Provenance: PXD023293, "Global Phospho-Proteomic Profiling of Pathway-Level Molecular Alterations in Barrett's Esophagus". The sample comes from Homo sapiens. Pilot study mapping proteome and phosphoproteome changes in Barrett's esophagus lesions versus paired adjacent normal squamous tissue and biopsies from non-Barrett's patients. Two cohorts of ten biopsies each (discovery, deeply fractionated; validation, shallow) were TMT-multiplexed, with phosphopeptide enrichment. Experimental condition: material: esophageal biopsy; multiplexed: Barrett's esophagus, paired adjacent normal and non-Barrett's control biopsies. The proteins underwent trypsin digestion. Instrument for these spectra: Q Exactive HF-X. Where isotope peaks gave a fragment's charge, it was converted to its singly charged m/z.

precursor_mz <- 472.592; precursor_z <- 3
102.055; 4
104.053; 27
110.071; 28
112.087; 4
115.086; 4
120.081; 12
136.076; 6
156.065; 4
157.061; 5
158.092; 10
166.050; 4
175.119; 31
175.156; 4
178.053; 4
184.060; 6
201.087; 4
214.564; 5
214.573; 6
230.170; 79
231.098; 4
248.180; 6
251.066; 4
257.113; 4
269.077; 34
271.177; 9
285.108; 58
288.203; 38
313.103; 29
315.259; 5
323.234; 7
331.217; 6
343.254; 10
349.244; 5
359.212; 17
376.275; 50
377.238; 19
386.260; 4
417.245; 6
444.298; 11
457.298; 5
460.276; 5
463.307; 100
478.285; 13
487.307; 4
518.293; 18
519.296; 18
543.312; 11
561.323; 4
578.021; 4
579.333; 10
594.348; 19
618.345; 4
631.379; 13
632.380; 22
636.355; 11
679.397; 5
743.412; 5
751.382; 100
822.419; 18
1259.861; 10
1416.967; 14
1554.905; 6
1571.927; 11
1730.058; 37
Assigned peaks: 376.28 (y1 +K(+229.16)) | 463.31 (y2 +S) | 594.35 (y3 +M) | 377.24 (b1 +(+229.16)-F) | 478.29 (b2 +T) | 579.33 (b3 +T) | 636.36 (b4 +G) | 751.38 (b5 +D) | 822.42 (b6 +A) | 460.28 (b2-H2O) | 561.32 (b3-H2O) | 618.35 (b4-H2O) | 349.24 (a1) | 104.05 (immonium M) | 120.08 (immonium F) | 230.17 (cleaved tag)
Assignment: (+229.16)-FTTGDAMSK(+229.16)
Confidence: 0.99
Modifications: a TMT 6/10/11-plex tag on the N-terminus and a TMT 6/10/11-plex tag on K9
Cleavages seen: 8 of 8
Protein's organism: Homo sapiens